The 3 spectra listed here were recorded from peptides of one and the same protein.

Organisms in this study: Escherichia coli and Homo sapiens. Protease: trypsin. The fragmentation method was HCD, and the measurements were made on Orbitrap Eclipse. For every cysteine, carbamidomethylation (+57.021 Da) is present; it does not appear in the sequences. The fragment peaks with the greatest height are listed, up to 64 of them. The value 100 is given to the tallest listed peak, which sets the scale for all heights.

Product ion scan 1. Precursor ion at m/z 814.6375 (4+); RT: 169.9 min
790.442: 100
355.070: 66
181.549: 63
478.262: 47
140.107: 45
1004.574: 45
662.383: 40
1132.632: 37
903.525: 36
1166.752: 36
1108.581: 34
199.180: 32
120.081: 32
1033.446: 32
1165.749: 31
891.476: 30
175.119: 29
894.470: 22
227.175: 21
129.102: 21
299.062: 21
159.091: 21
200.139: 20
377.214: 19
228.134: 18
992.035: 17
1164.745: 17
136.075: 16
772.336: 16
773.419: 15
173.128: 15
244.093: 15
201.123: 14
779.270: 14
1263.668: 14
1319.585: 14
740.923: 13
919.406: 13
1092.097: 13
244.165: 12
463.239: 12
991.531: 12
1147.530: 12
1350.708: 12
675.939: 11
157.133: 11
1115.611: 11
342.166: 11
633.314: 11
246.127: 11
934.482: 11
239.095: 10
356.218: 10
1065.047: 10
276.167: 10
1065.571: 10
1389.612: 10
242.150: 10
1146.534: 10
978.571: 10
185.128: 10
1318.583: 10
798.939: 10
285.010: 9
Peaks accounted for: 790.442 -> y6 | 478.262 -> y4 | 1004.574 -> y8 | 662.383 -> y5 | 1132.632 -> y9 | 903.525 -> y7 | 199.180 -> a2 | 120.081 -> immonium F | 1033.446 -> b9 | 175.119 -> y1 | 227.175 -> b2 | 200.139 -> int. NL-CO | 377.214 -> y3 | 228.134 -> int. NL | 772.336 -> b7 | 773.419 -> y6-NH3 | 244.093 -> int. GDA | 1263.668 -> y10 | 1319.585 -> b12 M+1 | 919.406 -> b8 | 1147.530 -> b10 M+1 | 1350.708 -> y11 | 157.133 -> int. AL-CO | 1115.611 -> y9-NH3 | 356.218 -> b3 | 276.167 -> y2 | 1389.612 -> b13 | 242.150 -> int. IQ | 1146.534 -> b10 | 185.128 -> int. AL | 1318.583 -> b12
Possible sequences:
1. LLEDGEDFNLGDALDSSNSMQTIQK(prop)TTTR (90%)

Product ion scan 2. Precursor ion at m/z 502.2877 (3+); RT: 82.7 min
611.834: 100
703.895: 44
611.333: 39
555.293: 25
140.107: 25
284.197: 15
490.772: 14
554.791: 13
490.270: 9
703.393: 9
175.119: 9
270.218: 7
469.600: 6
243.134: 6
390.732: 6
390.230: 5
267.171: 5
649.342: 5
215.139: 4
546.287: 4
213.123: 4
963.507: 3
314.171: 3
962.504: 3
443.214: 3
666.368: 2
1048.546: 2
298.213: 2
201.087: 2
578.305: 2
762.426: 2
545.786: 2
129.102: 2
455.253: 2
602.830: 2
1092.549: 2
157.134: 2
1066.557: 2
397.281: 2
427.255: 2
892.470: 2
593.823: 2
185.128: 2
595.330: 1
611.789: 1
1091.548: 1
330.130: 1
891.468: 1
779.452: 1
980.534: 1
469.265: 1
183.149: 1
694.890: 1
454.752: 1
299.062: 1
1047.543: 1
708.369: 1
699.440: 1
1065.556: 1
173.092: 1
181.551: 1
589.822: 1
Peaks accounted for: 611.333 -> y10(2+) | 284.197 -> b2 | 554.791 -> y9(2+) | 490.270 -> y8(2+) | 703.393 -> y11(2+) | 175.119 -> y1 | 390.230 -> y6(2+) | 267.171 -> b2-NH3 | 649.342 -> y5-NH3 | 314.171 -> int. LEA | 962.504 -> y8-NH3 | 443.214 -> int. LEAE | 666.368 -> y5 | 578.305 -> y4-NH3 | 762.426 -> y6-NH3 | 545.786 -> y9-H2O(2+) | 1092.549 -> y9-NH3 M+1 | 397.281 -> b3 | 427.255 -> int. K(prop)LE | 892.470 -> y7-NH3 M+1 | 595.330 -> y4 | 1091.548 -> y9-NH3 | 330.130 -> int. EAE | 891.468 -> y7-NH3 | 779.452 -> y6 | 469.265 -> y11(3+) | 454.752 -> y7(2+)
Possible sequences:
1. VK(prop)LEAEIATYRR (90%)

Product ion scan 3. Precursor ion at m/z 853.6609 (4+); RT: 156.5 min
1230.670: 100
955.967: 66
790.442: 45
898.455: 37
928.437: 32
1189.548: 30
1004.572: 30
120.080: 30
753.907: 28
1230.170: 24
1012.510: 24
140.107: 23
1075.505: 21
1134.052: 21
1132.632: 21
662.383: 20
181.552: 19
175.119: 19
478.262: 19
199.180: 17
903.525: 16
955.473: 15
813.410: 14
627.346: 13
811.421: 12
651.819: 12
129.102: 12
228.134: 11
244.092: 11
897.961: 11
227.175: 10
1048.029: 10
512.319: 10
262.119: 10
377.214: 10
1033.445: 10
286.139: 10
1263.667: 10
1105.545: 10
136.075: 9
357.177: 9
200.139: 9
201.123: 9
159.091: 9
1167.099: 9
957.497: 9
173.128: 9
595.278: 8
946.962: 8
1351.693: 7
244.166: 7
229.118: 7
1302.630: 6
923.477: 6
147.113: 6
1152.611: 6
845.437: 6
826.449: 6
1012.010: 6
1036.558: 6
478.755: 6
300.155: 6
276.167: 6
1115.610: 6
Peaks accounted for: 790.442 -> y6 | 928.437 -> b8 | 1189.548 -> b10 | 1004.572 -> y8 | 120.080 -> immonium F | 1075.505 -> b9 | 1132.632 -> y9 | 662.383 -> y5 | 175.119 -> y1 | 478.262 -> y4 | 903.525 -> y7 | 813.410 -> b7 | 627.346 -> b5 | 651.819 -> b11(2+) | 244.092 -> int. GDA | 512.319 -> b4 | 377.214 -> y3 | 286.139 -> int. LGD | 1263.667 -> y10 | 357.177 -> int. LGDA | 595.278 -> b10(2+) | 1302.630 -> b11 | 300.155 -> int. DAL | 276.167 -> y2 | 1115.610 -> y9-NH3
Possible sequences:
1. RLLEDGEDFNLGDALDSSNSMQTIQK(prop)TTTR (90%)

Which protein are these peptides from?
Keratin, type I cytoskeletal 18 (KRT18, P05783, Homo sapiens).

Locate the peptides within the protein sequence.
VKLEAEIATYRR (371-382), RLLEDGEDFNLGDALDSSNSMQTIQKTTTR (382-411), LLEDGEDFNLGDALDSSNSMQTIQKTTTR (383-411).

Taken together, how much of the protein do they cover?
Residue count: 41 covered of 430 total (10%).